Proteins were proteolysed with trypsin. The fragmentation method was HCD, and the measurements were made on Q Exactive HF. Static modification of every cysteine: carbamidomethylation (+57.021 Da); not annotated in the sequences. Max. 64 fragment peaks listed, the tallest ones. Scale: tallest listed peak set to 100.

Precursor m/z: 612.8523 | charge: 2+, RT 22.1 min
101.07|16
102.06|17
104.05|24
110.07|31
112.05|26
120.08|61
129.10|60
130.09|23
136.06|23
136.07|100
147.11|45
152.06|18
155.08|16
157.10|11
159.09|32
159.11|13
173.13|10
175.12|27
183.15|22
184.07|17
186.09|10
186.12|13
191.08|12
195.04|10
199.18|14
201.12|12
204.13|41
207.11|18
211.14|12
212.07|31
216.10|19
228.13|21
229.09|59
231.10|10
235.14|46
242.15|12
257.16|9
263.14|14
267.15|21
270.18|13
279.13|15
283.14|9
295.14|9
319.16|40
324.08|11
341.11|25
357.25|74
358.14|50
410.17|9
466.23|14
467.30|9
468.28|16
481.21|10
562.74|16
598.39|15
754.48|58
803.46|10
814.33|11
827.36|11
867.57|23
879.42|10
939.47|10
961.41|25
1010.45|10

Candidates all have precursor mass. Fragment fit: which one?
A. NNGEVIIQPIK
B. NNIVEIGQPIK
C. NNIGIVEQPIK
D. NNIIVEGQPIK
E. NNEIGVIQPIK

E, sequence NNEIGVIQPIK.

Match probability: 0.99
Annotated peaks:
y1	147.11
y3	357.25
y5	598.39
y7	754.48
y8	867.57
b2	229.09
b3	358.14
y1-H2O	129.10
y1-NH3	130.09
y4-H2O	467.30
y4-NH3	468.28
b2-NH3	212.07
b3-NH3	341.11
Imm-Q	101.07
Imm-E	102.06